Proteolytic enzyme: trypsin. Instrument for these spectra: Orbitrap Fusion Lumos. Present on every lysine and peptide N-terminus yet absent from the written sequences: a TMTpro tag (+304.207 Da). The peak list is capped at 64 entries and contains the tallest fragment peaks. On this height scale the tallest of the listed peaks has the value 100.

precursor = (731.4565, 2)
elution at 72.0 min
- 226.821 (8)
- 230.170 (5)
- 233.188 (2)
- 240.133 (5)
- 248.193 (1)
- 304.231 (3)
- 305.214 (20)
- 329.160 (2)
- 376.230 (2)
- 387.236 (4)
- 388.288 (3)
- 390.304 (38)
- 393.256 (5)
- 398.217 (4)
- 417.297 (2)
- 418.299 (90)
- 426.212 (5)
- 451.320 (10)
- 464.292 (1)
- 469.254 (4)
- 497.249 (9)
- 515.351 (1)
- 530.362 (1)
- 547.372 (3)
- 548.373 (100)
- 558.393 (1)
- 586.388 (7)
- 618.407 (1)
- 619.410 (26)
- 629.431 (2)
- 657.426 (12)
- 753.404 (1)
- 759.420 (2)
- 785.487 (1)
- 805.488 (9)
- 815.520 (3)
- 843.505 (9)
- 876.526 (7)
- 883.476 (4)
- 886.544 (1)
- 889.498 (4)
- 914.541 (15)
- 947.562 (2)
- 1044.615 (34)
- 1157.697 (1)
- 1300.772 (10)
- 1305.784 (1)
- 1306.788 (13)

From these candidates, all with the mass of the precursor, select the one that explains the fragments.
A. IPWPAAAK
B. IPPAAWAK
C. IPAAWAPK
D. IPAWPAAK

IPAAWAPK, candidate C.

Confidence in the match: 0.99
Explained peaks:
240.133 PAA internal
305.214 tag ion
329.160 AAW internal
390.304 a1
418.299 b1
426.212 PAAW internal
451.320 y1
497.249 PAAWA internal
515.351 b2
530.362 y2-18
548.373 y2
558.393 a3
586.388 b3
619.410 y3
629.431 a4
657.426 b4
805.488 y4
843.505 b5
876.526 y5
886.544 a6
914.541 b6
947.562 y6
1044.615 y7